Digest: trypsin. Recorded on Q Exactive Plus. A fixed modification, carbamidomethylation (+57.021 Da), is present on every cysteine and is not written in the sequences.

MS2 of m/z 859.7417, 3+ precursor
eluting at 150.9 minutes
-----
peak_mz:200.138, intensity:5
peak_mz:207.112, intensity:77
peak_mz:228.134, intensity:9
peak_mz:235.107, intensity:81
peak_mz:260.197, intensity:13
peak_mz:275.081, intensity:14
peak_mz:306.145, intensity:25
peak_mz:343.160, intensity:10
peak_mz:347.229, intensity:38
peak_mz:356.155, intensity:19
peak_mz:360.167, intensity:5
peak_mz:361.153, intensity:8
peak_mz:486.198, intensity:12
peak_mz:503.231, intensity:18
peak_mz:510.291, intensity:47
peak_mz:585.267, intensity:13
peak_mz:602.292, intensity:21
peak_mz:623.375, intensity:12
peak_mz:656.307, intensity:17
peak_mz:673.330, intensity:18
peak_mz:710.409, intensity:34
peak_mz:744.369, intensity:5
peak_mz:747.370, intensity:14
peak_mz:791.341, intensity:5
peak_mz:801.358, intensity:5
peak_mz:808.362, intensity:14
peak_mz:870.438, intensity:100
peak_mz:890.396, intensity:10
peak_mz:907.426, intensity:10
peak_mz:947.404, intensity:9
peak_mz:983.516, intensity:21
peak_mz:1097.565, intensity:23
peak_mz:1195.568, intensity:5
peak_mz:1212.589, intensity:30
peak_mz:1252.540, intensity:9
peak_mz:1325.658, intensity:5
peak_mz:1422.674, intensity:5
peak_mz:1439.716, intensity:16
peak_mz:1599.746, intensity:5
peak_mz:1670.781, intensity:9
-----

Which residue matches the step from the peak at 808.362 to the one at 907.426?
The residue mass of valine (V) is 99.068, which matches the gap of 99.064.

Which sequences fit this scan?
AYAPSGNFVACGGLDNICSIYSLK
Match confidence: 99%

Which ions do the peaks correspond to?
internal-NI-CO	200.138
a2	207.112
internal-NI	228.134
b2	235.107
y2	260.197
internal-CGG	275.081
b3	306.145
internal-LDN	343.160
y3	347.229
internal-PSGN	356.155
internal-ICS	361.153
y4	510.291
internal-PSGNFV	602.292
y5	623.375
y6	710.409
b8-NH3	791.341
b8	808.362
y7	870.438
b9-NH3	890.396
b9	907.426
y8	983.516
y9	1097.565
y10-NH3	1195.568
y10	1212.589
b13	1252.540
y13	1439.716
y14	1599.746
y15	1670.781